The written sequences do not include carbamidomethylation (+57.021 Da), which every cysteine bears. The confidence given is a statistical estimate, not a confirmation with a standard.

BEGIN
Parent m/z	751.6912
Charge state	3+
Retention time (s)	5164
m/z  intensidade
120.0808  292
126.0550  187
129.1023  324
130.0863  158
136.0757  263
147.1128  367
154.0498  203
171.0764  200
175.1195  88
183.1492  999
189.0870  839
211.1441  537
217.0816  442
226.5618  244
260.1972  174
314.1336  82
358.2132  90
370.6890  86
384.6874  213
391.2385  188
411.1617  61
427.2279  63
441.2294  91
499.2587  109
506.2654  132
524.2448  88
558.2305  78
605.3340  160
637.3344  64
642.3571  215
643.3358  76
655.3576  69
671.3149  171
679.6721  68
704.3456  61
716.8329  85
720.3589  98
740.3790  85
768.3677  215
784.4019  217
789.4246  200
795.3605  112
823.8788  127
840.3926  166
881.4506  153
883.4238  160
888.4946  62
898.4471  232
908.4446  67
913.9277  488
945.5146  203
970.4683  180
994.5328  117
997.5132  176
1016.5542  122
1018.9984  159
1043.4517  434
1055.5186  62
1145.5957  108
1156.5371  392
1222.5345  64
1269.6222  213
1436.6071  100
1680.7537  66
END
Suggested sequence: SEPLFSEGHLICYDVDMLK
Match confidence: confident
Mods: only the fixed ones
Monoisotopic mass: 2252.0493 Da
Precursor error: +1.1 ppm
Intensity explained: 60%
From protein: Alpha-mannosidase (Ferpe_1013, H9UC79)
Residues: 125-143
Organism: Fervidobacterium pennivorans
Measured neutral mass: 2252.052 Da
Order taken from the database: S1-E2, S6-H9
Fragment annotation: 120.0808 imm F | 129.1023 y1-H2O | 130.0863 y1-NH3 | 136.0757 imm Y | 147.1128 y1 | 183.1492 int PL-CO | 189.0870 a2 | 211.1441 int PL | 217.0816 b2 | 260.1972 y2 | 314.1336 b3 | 358.2132 int PLF | 391.2385 y3 | 411.1617 int SEGH | 506.2654 y4 | 605.3340 y5 | 720.3589 y6 | 840.3926 y14(2+) | 883.4238 y7 | 913.9277 y15(2+) | 970.4683 y16(2+) | 1018.9984 y17(2+) | 1043.4517 y8 | 1156.5371 y9 | 1269.6222 y10
Probably mixed in: HAVALYENVLEAGVFPVSSPR, charge 3, m/z 752.40; its peaks: 175.1195 y1 | 642.3571 y6 | 655.3576 b6 | 784.4019 b7 | 789.4246 y7 | 888.4946 y8 | 898.4471 b8 | 945.5146 y9 | 997.5132 b9 | 1016.5542 y10 | 1145.5957 y11

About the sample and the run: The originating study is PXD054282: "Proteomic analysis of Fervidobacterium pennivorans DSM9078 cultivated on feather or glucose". The sample was prepared from Fervidobacterium pennivorans DSM 9078. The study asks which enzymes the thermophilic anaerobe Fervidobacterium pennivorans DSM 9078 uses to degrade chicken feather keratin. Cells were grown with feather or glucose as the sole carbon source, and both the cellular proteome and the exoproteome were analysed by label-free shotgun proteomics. Sample details: strain: DSM 9078; genome: CP003260. Digested with trypsin. Spectra were acquired on Orbitrap Exploris 480.